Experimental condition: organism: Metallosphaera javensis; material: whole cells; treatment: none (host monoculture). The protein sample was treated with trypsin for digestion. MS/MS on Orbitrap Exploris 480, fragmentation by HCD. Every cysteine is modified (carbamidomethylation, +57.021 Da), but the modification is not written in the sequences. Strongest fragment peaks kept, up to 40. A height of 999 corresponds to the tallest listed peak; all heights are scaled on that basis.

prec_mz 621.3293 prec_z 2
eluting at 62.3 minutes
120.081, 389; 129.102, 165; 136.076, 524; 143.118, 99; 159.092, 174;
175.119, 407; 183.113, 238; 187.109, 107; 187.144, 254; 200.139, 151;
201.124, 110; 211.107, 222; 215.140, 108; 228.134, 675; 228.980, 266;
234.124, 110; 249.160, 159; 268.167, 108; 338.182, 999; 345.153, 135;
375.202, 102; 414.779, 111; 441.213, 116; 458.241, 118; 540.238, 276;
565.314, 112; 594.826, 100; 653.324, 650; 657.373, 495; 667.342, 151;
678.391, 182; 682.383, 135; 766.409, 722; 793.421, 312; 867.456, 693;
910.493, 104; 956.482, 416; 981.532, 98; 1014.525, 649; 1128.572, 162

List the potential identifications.
ATIYDIINYR
Conf.: 99%

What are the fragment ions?
136.076: imm. Y
175.119: y(1)
268.167: b(3)-H2O
338.182: y(2)
565.314: y(4)
678.391: y(5)
793.421: y(6)
956.482: y(7)

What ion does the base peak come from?
The identity of the m/z 338.182 peak is y(2): the last 2 residues (YR), charge 1+.

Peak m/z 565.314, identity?
For m/z 565.314, the assignment is y(4): the last 4 residues (INYR), charge 1+.